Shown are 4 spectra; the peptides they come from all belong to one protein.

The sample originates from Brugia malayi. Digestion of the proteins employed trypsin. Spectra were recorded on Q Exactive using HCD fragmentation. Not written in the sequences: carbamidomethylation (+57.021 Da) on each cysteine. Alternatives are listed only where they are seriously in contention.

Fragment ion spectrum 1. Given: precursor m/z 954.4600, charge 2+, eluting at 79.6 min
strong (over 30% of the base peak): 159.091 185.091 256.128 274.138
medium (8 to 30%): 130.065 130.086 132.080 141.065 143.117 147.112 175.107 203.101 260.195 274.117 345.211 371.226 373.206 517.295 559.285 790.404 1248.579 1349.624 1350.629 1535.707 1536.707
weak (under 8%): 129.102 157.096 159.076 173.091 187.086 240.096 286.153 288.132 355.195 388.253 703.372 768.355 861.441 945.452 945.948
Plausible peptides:
1. TTAVWTGDNTASWEQLK (almost certain)
Ions assigned: 185.091 -> b2-H2O; 256.128 -> b3-H2O; 159.091 -> immonium W; 274.138 -> b3; 373.206 -> b4; 1248.579 -> y11; 1350.629 -> y12 M+1; 1349.624 -> y12; 130.086 -> y1-NH3; 203.101 -> b2; 1536.707 -> y13 M+1; 147.112 -> y1; 790.404 -> y6; 141.065 -> internal-TG-H2O; 1535.707 -> y13; 345.211 -> a4; 559.285 -> b5; 371.226 -> y3-NH3; 517.295 -> y4; 260.195 -> y2; 175.107 -> a2; 274.117 -> internal-SW; 173.091 -> internal-TA; 945.948 -> precursor-NH3(2+); 861.441 -> y7; 768.355 -> y13(2+); 129.102 -> y1-H2O; 703.372 -> y5; 159.076 -> internal-TG; 388.253 -> y3; 288.132 -> internal-WT; 286.153 -> internal-VW; 945.452 -> precursor-H2O(2+); 355.195 -> b4-H2O

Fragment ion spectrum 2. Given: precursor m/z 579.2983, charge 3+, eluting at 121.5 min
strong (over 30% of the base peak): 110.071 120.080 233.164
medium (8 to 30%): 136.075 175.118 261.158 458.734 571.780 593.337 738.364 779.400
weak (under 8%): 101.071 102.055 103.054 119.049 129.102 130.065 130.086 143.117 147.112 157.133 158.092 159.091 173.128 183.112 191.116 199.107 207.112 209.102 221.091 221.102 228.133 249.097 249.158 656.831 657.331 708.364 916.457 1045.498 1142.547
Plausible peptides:
1. FIYGLPEHADSFALR (almost certain)
Ions assigned: 120.080 -> immonium F; 233.164 -> a2; 110.071 -> immonium H; 136.075 -> immonium Y; 738.364 -> y13(2+); 571.780 -> y10(2+); 779.400 -> y7; 593.337 -> y5; 175.118 -> y1; 458.734 -> y8(2+); 261.158 -> b2; 221.091 -> internal-YG; 708.364 -> y6; 1142.547 -> y10; 916.457 -> y8; 209.102 -> internal-HA; 158.092 -> y1-NH3; 657.331 -> y12(2+) M+1; 656.831 -> y12(2+); 1045.498 -> y9; 102.055 -> immonium E

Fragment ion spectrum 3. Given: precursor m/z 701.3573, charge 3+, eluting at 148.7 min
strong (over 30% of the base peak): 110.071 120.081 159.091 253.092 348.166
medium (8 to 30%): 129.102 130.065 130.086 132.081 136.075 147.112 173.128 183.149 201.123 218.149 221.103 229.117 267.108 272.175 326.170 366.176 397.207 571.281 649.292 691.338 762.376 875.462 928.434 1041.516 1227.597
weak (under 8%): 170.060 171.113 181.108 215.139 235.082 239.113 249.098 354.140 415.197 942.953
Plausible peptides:
1. HDIPLDAIWLDIEHTDAK (almost certain)
Ions assigned: 110.071 -> immonium H; 159.091 -> immonium W; 253.092 -> b2; 348.166 -> b3-H2O; 366.176 -> b3; 875.462 -> b8; 326.170 -> internal-DIP; 762.376 -> b7; 218.149 -> y2; 928.434 -> y8; 129.102 -> y1-H2O; 691.338 -> b6; 201.123 -> y2-NH3; 397.207 -> internal-PLDA; 147.112 -> y1; 130.086 -> y1-NH3; 1041.516 -> y9; 1227.597 -> y10; 571.281 -> y5; 221.103 -> internal-HT-H2O; 267.108 -> internal-EH; 229.117 -> internal-DI; 235.082 -> b2-H2O; 239.113 -> internal-HT; 249.098 -> internal-EH-H2O; 942.953 -> b16(2+); 415.197 -> internal-WLD; 354.140 -> internal-HTD

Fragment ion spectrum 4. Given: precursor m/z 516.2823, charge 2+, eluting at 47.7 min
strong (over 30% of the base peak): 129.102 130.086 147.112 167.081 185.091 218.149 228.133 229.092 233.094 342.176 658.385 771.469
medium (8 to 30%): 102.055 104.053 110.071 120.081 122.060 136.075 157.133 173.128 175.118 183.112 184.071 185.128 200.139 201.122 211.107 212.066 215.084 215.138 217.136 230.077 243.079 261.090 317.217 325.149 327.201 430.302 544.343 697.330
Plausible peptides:
1. EMINNLVAK (almost certain)
Ions assigned: 342.176 -> internal-INN; 658.385 -> y6; 129.102 -> y1-H2O; 233.094 -> a2; 229.092 -> internal-NN; 218.149 -> y2; 147.112 -> y1; 771.469 -> y7; 130.086 -> y1-NH3; 228.133 -> internal-IN; 200.139 -> y2-H2O; 317.217 -> y3; 544.343 -> y5; 102.055 -> a1; 201.122 -> y2-NH3; 697.330 -> b6-H2O; 261.090 -> b2; 430.302 -> y4; 104.053 -> immonium M; 243.079 -> b2-H2O; 327.201 -> internal-NLV

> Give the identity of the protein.
BMA-AAGR-4 (bma-aagr-4, A0A0H5S6I5).

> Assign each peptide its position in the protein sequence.
FIYGLPEHADSFALR (253-267), HDIPLDAIWLDIEHTDAK (417-434), EMINNLVAK (449-457), TTAVWTGDNTASWEQLK (609-625).

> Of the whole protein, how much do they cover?
59 of 968 residues, which is 6%.